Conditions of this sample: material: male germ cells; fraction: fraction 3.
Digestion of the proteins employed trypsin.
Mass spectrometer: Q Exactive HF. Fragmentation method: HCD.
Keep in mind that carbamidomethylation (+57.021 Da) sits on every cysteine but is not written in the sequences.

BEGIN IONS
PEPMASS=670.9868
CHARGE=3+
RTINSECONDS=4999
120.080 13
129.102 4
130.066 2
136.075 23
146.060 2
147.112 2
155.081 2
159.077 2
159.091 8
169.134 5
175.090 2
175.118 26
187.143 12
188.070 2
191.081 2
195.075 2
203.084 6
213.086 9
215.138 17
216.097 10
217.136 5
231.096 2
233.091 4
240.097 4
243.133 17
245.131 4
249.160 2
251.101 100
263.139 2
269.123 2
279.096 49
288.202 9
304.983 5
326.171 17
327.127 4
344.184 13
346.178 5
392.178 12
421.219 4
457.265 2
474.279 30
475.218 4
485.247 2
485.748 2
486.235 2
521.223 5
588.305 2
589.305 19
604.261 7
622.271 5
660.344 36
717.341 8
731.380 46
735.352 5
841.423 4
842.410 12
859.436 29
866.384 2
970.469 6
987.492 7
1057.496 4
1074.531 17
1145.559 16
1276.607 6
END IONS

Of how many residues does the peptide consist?
Residue count: 17.

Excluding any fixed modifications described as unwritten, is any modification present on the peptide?
No modification to report.

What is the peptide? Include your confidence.
DYLETLMASQQAADWIR [almost certain, 99%]

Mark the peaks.
136.075: Imm-Y, 159.077: internal-AS, 159.091: Imm-W, 175.090: internal-MA-CO, 175.118: y1, 187.143: internal-TL-CO, 203.084: internal-MA, 213.086: internal-ET-H2O, 215.138: internal-TL, 216.097: internal-SQ, 217.136: internal-LM-CO, 231.096: internal-ET, 243.133: internal-LE, 245.131: internal-LM, 251.101: a2, 279.096: b2, 288.202: y2, 346.178: internal-TLM, 392.178: b3, 421.219: y7-H2O²⁺, 457.265: internal-LETL, 474.279: y3, 475.218: internal-ETLM, 485.247: y8-H2O²⁺, 485.748: y8-H2O²⁺ iso1, 486.235: internal-ADWI, 521.223: b4, 589.305: y4, 604.261: b5-H2O, 622.271: b5, 660.344: y5, 717.341: b6-H2O, 731.380: y6, 735.352: b6, 841.423: y7-H2O, 842.410: y7-NH3, 859.436: y7, 866.384: b7, 970.469: y8-NH3, 987.492: y8, 1057.496: y9-NH3, 1074.531: y9, 1145.559: y10, 1276.607: y11